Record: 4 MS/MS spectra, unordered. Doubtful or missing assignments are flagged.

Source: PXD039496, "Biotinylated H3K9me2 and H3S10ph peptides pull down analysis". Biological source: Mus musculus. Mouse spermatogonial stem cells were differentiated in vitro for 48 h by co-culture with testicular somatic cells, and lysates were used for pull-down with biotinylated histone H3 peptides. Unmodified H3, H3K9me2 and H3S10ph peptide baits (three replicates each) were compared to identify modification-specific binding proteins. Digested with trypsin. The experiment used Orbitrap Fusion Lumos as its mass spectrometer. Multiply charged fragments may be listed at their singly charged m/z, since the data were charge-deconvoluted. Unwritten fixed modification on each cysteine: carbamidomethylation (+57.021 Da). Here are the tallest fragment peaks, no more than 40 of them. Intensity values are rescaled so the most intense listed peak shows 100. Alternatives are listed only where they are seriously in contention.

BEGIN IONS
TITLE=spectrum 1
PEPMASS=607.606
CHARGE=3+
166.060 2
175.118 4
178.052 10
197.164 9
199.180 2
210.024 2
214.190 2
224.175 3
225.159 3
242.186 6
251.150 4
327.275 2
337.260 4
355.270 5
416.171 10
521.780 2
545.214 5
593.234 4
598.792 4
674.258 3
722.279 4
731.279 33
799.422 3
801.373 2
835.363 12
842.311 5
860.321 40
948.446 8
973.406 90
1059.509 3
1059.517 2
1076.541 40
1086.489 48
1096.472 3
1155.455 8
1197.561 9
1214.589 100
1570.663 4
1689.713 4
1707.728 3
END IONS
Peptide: IHTGEKPYQCNECGK
Match probability: 0.20
Alternatives: LHTGEKPYECNQCGK, 0.20; another sequence or form, 0.60
More than one sequence is compatible with the scan.
Marked peaks, taking the likeliest candidate: 1155.455 [y9] | 1689.713 [y14-18] | 251.150 [b2] | 1570.663 [y13] | 1707.728 [y14]

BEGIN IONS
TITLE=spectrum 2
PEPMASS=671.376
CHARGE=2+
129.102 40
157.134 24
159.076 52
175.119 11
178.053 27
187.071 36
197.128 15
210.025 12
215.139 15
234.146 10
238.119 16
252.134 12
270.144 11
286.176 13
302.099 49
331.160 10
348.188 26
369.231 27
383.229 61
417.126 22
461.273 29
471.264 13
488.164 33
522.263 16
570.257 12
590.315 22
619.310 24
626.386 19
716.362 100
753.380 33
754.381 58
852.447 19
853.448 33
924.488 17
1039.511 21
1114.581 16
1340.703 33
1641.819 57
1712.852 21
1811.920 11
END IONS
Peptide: KVLDGIPPPYDK
Match probability: 0.90
Alternatives: -
PTMs: none
Share of listed intensity explained: 18%
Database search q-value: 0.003
Cleavage: one end was not made by the enzyme
Marked peaks: 716.362 [y6] | 129.102 [y1-18] | 619.310 [y5] | 626.386 [b6] | 1114.581 [y10]

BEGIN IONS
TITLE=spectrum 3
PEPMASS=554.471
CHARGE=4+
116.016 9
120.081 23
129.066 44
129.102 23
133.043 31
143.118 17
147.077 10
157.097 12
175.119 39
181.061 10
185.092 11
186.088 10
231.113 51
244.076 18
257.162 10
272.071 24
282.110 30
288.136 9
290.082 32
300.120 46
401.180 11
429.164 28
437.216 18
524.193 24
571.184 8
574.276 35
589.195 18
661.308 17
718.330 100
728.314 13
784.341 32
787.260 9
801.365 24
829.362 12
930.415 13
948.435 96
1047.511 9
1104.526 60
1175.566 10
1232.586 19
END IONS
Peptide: unassigned

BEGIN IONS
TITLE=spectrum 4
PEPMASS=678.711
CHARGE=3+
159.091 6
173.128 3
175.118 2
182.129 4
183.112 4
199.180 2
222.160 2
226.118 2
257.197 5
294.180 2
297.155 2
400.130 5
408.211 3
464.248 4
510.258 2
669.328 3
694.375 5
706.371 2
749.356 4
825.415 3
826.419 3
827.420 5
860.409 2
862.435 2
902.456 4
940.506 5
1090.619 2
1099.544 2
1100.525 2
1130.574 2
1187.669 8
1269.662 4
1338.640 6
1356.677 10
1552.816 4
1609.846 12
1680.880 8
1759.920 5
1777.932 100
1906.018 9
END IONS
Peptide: unidentified